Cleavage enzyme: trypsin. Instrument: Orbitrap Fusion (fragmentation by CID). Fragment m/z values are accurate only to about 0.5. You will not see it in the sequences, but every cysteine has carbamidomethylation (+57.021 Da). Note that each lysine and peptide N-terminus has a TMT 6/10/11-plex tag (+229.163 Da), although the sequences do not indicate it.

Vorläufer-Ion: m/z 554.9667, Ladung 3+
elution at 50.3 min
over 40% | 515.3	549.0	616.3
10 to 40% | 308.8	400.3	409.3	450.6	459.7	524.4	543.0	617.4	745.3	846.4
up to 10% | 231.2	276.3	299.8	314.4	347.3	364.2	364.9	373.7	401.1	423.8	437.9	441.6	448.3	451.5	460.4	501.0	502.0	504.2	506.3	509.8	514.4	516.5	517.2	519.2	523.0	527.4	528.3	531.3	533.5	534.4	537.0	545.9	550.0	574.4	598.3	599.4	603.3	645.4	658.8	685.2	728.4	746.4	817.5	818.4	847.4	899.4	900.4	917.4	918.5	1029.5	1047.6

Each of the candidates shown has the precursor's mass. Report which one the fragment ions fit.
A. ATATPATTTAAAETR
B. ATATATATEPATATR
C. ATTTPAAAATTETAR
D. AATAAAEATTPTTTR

B
Count of matched b and y ions: 2 for A, 17 for B, 1 for C and 2 for D.

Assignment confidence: 99%
What each peak is: y6++ (308.8), y3 (347.3), b7-H2O++ (400.3), b7++ (409.3), y8++ (423.8), y4 (448.3), b8++ or y9++ (459.7), y10++ (509.8), b9-H2O++ (515.3), b9++ (524.4), precursor-H2O+++ (549.0), y6 (616.3), b5 (645.4), b12++ (658.8), y7 (745.3), b7 (817.5), b7 isotope (818.4), y8 (846.4), y8 isotope (847.4), y9 (917.4), b9 (1047.6)